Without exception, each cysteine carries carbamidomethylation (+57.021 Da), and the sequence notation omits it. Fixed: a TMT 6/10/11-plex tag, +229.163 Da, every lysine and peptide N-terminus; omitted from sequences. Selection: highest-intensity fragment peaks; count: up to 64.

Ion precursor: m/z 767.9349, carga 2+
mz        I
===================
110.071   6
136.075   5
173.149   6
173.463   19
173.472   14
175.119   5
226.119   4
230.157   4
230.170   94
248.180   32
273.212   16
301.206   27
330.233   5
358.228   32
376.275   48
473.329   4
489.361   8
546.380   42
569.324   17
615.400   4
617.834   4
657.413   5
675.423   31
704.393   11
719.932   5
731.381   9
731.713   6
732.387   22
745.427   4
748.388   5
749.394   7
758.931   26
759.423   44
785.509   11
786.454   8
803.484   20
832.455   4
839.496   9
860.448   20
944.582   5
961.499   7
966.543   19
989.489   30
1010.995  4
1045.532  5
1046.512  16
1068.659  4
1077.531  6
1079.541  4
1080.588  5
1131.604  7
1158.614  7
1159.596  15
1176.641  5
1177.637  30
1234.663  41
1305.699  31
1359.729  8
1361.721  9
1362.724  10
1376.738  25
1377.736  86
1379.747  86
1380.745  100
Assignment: AGPNYQEGLK
Assignment confidence: confident
Runners-up: none found
PTMs: only the fixed ones; Matched intensity: 55%; From protein: ATP citrate synthase (CTHT_0015970, G0S248); Order not fixed by the main ion series: none
What each peak is: 136.075 imm(Y); 230.170 whole tag; 273.212 a1; 301.206 b1; 330.233 a2; 358.228 b2; 376.275 y1; 489.361 y2; 546.380 y3; 569.324 b4; 617.834 y9++; 657.413 y4-H2O; 675.423 y4; 704.393 a5; 732.387 b5; 758.931 prec-H2O++; 759.423 prec-NH3++; 786.454 y5-NH3; 803.484 y5; 832.455 a6; 860.448 b6; 961.499 a7; 966.543 y6; 989.489 b7; 1046.512 b8; 1080.588 y7; 1131.604 a9; 1159.596 b9; 1177.637 y8; 1234.663 y9

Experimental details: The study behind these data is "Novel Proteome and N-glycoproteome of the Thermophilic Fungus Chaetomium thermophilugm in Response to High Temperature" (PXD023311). The material is from Thermochaetoides thermophila. Conditions of this sample: strain: CGMCC 3.17990; material: mycelium; medium: CCM medium; time: 3 days growth; temperature: 30, 50 and 55 °C mixed in one TMT set; fraction: 15. The enzyme used for digestion was trypsin. MS/MS on Q Exactive Plus, fragmentation by HCD.